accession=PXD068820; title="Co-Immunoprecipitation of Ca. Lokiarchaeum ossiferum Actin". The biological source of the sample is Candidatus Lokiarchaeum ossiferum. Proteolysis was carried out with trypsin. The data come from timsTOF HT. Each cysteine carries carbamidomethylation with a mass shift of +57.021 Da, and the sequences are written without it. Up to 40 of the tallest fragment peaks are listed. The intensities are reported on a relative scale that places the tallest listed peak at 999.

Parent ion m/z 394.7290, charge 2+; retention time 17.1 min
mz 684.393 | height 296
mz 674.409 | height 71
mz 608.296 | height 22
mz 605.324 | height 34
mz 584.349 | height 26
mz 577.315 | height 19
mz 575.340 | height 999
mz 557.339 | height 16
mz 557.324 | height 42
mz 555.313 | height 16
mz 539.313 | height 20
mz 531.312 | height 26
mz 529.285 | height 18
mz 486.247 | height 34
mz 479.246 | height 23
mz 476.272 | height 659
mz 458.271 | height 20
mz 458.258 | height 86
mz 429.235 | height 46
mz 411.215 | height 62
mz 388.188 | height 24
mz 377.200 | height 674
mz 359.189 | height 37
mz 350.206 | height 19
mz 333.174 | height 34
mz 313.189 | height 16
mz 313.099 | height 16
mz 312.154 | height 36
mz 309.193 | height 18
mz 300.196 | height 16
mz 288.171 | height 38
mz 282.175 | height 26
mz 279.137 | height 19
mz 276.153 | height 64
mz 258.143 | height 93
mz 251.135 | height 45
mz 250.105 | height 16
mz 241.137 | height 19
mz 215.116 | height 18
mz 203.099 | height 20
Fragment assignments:
276.153	y2
377.200	y3
476.272	y4
575.340	y5
288.171	y5++
674.409	y6
313.189	b3
258.143	y2-H2O
359.189	y3-H2O
458.258	y4-H2O
557.324	y5-H2O
429.235	internal VVTE
Sequence: NVVVTEK
Estimated probability: 99%
PTMs: none; Chemical formula: C34H61N9O12; Error: -0.7 ppm; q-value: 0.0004; Protein match: CSD domain-containing protein (NEF87_000278, A0ABY6HNC1); Position in protein: 65-71; Order taken from the database: E6-K7